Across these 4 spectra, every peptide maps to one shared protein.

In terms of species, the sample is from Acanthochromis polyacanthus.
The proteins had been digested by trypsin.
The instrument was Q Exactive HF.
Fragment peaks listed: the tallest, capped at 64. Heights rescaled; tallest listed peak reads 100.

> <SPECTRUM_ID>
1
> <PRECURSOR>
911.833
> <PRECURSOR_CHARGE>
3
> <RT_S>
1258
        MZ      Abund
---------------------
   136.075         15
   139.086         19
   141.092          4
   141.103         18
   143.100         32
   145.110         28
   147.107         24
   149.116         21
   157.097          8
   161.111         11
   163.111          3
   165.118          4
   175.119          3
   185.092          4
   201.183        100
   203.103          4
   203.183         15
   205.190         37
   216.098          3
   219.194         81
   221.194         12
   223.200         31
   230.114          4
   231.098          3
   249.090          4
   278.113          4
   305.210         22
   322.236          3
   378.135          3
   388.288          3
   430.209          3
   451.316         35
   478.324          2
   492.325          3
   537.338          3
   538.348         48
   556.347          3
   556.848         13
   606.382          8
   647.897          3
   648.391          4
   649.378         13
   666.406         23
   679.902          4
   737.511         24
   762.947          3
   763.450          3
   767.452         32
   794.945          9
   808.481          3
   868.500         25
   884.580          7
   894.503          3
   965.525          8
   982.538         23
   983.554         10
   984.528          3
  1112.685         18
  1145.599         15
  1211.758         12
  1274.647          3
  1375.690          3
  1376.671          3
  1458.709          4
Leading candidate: [iTRAQ8plex]-K[iTRAQ8plex]FVEVM[Oxidation]TEYNTTQSK[iTRAQ8plex] [99%]
Peak identities:
- 451.316: y_1
- 538.348: y_2
- 666.406: y_3
- 767.452: y_4
- 868.500: y_5
- 982.538: y_6
- 1145.599: y_7
- 1274.647: y_8
- 1375.690: y_9
- 737.511: b_1
- 884.580: b_2
- 492.325: b_3 2+
- 1112.685: b_4
- 556.848: b_4 2+
- 1211.758: b_5
- 606.382: b_5 2+
- 679.902: b_6 2+
- 794.945: b_8 2+
- 648.391: y_3-H2O
- 649.378: y_3-NH3
- 965.525: y_6-NH3
- 136.075: immonium Y
- 305.210: whole tag

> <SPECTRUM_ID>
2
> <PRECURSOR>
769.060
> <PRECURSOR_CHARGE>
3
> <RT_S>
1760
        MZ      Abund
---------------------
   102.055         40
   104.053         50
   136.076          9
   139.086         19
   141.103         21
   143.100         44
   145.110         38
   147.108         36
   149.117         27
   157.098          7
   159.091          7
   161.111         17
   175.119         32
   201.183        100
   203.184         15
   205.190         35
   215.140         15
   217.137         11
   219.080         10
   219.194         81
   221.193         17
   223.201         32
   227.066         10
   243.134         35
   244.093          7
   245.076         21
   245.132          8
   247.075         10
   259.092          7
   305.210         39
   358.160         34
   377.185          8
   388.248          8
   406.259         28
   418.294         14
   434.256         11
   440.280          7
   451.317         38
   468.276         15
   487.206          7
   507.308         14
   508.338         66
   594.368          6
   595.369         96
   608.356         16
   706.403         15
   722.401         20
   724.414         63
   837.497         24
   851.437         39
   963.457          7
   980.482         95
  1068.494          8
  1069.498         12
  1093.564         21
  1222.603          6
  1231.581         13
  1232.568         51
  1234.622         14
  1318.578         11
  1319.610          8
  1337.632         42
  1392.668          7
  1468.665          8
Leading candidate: [iTRAQ8plex]-TTTNEELEDMLESGK[iTRAQ8plex] [99%]
Peak identities:
- 451.317: y_1
- 508.338: y_2
- 595.369: y_3
- 724.414: y_4
- 837.497: y_5
- 406.259: b_1
- 507.308: b_2
- 608.356: b_3
- 722.401: b_4
- 851.437: b_5
- 980.482: b_6
- 1093.564: b_7
- 1222.603: b_8
- 1337.632: b_9
- 1468.665: b_10
- 706.403: y_4-H2O
- 963.457: b_6-NH3
- 215.140: int(EL-CO)
- 217.137: int(ML-CO)
- 219.080: int(DM-CO)
- 227.066: int(ED-H2O)
- 243.134: int(EL)
- 244.093: int(NE)
- 245.076: int(ED)
- 245.132: int(ML)
- 247.075: int(DM)
- 259.092: int(EE)
- 358.160: int(LED)
- 487.206: int(ELED)
- 102.055: immonium E
- 104.053: immonium M
- 305.210: whole tag

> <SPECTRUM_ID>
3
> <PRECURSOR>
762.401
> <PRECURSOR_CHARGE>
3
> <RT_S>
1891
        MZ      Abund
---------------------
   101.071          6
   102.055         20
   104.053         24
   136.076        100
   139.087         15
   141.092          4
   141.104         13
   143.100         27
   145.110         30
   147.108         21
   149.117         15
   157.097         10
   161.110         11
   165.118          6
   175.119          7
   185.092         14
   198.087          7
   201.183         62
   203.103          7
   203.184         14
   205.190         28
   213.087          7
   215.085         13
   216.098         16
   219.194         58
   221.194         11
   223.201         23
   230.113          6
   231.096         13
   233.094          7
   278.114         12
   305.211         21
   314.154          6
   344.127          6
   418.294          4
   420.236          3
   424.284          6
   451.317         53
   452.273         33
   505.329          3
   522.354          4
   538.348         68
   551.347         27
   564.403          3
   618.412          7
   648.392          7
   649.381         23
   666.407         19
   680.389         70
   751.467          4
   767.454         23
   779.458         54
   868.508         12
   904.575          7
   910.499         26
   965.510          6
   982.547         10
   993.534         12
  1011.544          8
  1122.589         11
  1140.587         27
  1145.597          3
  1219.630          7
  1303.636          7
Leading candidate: [iTRAQ8plex]-FVEVMTEYNTTQSK[iTRAQ8plex] [99%]
Peak identities:
- 451.317: y_1
- 538.348: y_2
- 666.407: y_3
- 767.454: y_4
- 868.508: y_5
- 982.547: y_6
- 1145.597: y_7
- 551.347: b_2
- 680.389: b_3
- 779.458: b_4
- 910.499: b_5
- 1011.544: b_6
- 1140.587: b_7
- 648.392: y_3-H2O
- 649.381: y_3-NH3
- 965.510: y_6-NH3
- 993.534: b_6-H2O
- 424.284: a_1
- 751.467: a_4
- 185.092: int(TT-H2O)
- 198.087: int(NT-H2O)
- 203.103: int(TT)
- 213.087: int(TE-H2O)
- 215.085: int(MT-H2O)
- 216.098: int(NT)
- 230.113: int(TQ)
- 231.096: int(TE)
- 233.094: int(MT)
- 278.114: int(YN)
- 101.071: immonium Q
- 102.055: immonium E
- 104.053: immonium M
- 136.076: immonium Y
- 305.211: whole tag

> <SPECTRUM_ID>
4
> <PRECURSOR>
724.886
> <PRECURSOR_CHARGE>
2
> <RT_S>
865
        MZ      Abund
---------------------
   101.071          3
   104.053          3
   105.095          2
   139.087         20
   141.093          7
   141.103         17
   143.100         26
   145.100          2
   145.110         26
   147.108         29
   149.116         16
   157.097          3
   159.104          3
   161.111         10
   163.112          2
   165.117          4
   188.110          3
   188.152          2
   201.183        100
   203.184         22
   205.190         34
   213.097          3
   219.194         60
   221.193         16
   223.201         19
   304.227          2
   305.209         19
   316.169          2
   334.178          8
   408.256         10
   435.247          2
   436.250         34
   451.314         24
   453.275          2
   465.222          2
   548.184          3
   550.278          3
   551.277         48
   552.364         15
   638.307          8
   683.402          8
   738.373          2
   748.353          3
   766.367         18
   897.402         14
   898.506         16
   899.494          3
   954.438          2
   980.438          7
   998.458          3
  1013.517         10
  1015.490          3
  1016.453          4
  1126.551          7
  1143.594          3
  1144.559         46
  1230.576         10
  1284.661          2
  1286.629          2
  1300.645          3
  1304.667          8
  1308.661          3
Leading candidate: [iTRAQ8plex]-MDSQMTK[iTRAQ8plex] [99%]
Peak identities:
- 451.314: y_1
- 552.364: y_2
- 683.402: y_3
- 1013.517: y_6
- 436.250: b_1
- 551.277: b_2
- 638.307: b_3
- 766.367: b_4
- 897.402: b_5
- 998.458: b_6
- 748.353: b_4-H2O
- 980.438: b_6-H2O
- 408.256: a_1
- 738.373: a_4
- 101.071: immonium Q
- 104.053: immonium M
- 305.209: whole tag

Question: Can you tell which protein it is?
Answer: Syntaxin-1B (A0A3Q1HTA1).

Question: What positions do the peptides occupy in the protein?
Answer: KFVEVMTEYNTTQSK (128-142), FVEVMTEYNTTQSK (129-142), TTTNEELEDMLESGK (161-175), MDSQMTK (185-191).

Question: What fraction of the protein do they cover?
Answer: The covered part amounts to 37 of 291 residues (13%).